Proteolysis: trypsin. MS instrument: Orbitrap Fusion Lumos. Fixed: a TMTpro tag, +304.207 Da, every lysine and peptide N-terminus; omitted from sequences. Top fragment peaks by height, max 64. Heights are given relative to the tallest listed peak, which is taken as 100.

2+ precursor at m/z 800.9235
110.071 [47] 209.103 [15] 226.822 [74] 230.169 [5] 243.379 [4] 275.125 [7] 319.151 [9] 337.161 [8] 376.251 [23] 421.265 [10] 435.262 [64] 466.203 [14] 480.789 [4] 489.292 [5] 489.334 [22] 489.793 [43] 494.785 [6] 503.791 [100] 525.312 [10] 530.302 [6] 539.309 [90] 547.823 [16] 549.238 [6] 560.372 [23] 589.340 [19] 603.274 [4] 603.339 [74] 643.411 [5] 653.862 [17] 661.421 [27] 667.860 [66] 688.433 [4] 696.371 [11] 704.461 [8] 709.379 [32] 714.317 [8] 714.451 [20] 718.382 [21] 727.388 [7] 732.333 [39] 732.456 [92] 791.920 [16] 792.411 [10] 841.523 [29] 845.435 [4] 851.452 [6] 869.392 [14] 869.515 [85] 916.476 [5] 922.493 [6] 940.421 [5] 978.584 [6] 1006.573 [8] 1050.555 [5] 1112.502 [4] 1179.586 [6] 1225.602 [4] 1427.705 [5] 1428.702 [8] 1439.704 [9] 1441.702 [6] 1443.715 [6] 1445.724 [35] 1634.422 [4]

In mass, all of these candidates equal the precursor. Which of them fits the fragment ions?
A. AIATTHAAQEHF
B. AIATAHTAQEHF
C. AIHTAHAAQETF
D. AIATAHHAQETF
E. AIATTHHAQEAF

(D)
Match counts for b and y ions: 8 for A, 13 for B, 10 for C, 18 for D and 8 for E.

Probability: 99%
Annotated peaks: 732.333 -> y6, 869.392 -> y7, 940.421 -> y8, 1112.502 -> y10, 1225.602 -> y11, 376.251 -> b1, 489.334 -> b2, 560.372 -> b3, 661.421 -> b4, 732.456 -> b5, 869.515 -> b6, 435.262 -> b6++, 1006.573 -> b7, 503.791 -> b7++, 539.309 -> b8++, 603.339 -> b9++, 667.860 -> b10++, 718.382 -> b11++, 714.317 -> y6-H2O, 643.411 -> b4-H2O, 714.451 -> b5-H2O, 494.785 -> b7-H2O++, 530.302 -> b8-H2O++, 709.379 -> b11-H2O++, 704.461 -> a5, 841.523 -> a6, 978.584 -> a7, 791.920 -> p-H2O++, 792.411 -> p-NH3++, 209.103 -> internal-AH, 275.125 -> internal-HH, 337.161 -> internal-HAQ, 466.203 -> internal-HAQE, 110.071 -> immonium H